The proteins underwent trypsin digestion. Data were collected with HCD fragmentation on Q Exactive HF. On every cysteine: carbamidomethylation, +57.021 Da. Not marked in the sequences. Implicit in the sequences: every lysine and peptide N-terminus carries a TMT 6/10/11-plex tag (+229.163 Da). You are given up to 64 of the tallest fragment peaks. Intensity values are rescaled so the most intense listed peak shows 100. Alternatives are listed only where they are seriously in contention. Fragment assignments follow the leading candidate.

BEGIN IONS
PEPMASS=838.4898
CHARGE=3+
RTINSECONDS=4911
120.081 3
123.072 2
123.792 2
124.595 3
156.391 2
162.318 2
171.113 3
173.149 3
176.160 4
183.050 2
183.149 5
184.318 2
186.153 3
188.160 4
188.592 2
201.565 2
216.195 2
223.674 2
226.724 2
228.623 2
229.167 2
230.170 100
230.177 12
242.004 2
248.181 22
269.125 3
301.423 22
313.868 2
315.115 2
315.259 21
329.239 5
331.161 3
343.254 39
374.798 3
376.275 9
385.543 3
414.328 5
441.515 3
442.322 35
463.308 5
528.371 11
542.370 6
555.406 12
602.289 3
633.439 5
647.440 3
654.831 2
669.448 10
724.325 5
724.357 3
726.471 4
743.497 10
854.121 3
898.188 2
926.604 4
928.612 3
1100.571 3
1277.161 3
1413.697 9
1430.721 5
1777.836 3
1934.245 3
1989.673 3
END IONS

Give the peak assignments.
331.161 → y3 +PTN
602.289 → y5 +RD
1430.721 → y12
343.254 → b1 +L
442.322 → b2 +V
555.406 → b3 +I
669.448 → b4 +N
726.471 → b5 +G
542.370 → b6++ +K
647.440 → b8++ +PI
1413.697 → y12-NH3
315.259 → a1
414.328 → a2
120.081 → Imm-F
230.170 → tag ion

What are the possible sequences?
LVINGKPITIFQERDPTN
Probability: 0.99